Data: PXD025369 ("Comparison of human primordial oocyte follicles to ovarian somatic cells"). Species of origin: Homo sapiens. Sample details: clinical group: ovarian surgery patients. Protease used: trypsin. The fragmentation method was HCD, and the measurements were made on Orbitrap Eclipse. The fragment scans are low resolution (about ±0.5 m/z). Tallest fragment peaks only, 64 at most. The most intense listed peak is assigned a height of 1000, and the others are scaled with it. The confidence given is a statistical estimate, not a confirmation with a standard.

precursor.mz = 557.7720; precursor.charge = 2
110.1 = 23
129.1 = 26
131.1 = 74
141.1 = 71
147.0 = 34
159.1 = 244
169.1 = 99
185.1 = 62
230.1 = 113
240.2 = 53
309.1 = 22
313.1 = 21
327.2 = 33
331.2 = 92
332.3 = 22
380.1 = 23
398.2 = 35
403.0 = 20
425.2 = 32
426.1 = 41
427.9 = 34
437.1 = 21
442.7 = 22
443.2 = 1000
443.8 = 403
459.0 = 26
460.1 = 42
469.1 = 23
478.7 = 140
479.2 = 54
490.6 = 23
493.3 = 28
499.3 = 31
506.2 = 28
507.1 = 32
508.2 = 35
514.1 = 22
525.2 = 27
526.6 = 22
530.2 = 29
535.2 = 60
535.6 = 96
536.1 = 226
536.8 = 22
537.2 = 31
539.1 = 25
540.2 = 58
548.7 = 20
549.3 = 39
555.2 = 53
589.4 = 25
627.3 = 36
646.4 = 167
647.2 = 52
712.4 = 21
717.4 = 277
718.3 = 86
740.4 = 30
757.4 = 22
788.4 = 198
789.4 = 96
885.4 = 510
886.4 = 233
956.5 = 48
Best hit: SAAPAAGEEPSK (confidence 99%)
Mods: none | Bond coverage: 8 of 11 | Observed mass: 1113.529 Da
Peak labels: y9^2 or y4-17 (443.2) | y9 (885.4) | y7 (717.4) | b2 (159.1) | y9 iso1 (886.4) | y8 (788.4) | y6 (646.4) | y10^2 (478.7) | b3 (230.1) | y8 iso1 (789.4) | y3 (331.2) | y7 iso1 (718.3) | a2 (131.1) | b2-18 (141.1) | y6 iso1 (647.2) | y10 (956.5) | a8 (627.3) | b5 (398.2) | b7-18 (508.2) | y1 (147.0) | b4 (327.2) | y1-18 (129.1) | y5 (589.4) | b4-18 (309.1)